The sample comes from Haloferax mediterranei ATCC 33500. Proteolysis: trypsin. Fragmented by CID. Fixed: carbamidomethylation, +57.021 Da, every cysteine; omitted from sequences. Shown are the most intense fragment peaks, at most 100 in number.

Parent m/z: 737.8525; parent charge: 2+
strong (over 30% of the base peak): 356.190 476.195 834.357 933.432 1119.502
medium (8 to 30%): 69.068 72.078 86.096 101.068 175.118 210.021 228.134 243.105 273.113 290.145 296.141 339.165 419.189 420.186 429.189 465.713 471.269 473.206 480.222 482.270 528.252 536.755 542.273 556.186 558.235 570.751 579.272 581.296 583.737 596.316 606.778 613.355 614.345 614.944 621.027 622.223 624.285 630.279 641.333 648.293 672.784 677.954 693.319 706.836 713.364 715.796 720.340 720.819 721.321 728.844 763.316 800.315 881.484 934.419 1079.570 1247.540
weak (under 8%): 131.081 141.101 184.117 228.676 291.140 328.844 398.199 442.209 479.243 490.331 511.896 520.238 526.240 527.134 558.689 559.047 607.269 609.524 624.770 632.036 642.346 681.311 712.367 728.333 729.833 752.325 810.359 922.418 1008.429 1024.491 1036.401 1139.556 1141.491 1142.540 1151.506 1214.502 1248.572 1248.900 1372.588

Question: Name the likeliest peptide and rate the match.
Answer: INQWVADQTEDR (0.99)

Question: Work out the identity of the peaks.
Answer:
- b3, 356.190
- y7, 834.357
- y8, 933.432
- y9, 1119.502
- b3-17, 339.165
- y6, 763.316
- b4, 542.273
- int(NQW), 429.189
- y1, 175.118
- int(NQWV), 528.252
- b5, 641.333
- p-18^2, 728.844
- y5-18, 630.279
- immonium L/I, 86.096
- b2, 228.134
- y11-17^2, 672.784
- immonium V, 72.078
- y10^2, 624.285
- y2, 290.145
- y3, 419.189
- y5, 648.293
- y11^2, 681.311
- b6, 712.367
- y4, 520.238

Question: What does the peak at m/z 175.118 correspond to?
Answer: m/z 175.118 corresponds to y1, i.e. the last residue (R), charge 1+.